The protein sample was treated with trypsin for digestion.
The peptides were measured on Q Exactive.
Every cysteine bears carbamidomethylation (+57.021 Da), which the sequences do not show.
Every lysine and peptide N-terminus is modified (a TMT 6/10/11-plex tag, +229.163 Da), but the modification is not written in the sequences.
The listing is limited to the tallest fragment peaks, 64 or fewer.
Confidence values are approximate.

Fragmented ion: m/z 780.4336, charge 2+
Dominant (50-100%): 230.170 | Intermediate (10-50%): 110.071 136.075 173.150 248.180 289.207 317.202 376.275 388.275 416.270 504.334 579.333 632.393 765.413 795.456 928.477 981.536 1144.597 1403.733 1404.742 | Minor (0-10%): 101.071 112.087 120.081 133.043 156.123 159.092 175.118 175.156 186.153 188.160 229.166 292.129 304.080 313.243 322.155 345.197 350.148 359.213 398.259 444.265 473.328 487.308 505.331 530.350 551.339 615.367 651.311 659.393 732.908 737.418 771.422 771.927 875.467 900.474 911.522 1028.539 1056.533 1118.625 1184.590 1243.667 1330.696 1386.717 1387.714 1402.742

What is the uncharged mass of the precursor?
1558.853 Da, from (m/z − 1.00728) × 2.

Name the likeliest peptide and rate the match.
{"SVYWYQQK": "99%"}

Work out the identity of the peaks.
{"y1": 376.275, "y2": 504.334, "y3": 632.393, "y4": 795.456, "y5": 981.536, "y6": 1144.597, "y7": 1243.667, "b1": 317.202, "b2": 416.270, "b3": 579.333, "b4": 765.413, "b5": 928.477, "b6": 1056.533, "b7": 1184.590, "y2-NH3": 487.308, "y3-NH3": 615.367, "b2-H2O": 398.259, "a1": 289.207, "a2": 388.275, "a3": 551.339, "a4": 737.418, "a6": 1028.539, "prec-H2O^2": 771.422, "prec-NH3^2": 771.927, "YQ internal": 292.129, "YW-CO internal": 322.155, "YW internal": 350.148, "Imm-Q": 101.071, "Imm-Y": 136.075, "Imm-W": 159.092, "tag ion": 230.170}

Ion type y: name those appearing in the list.
y1, y2, y3, y4, y5, y6 and y7.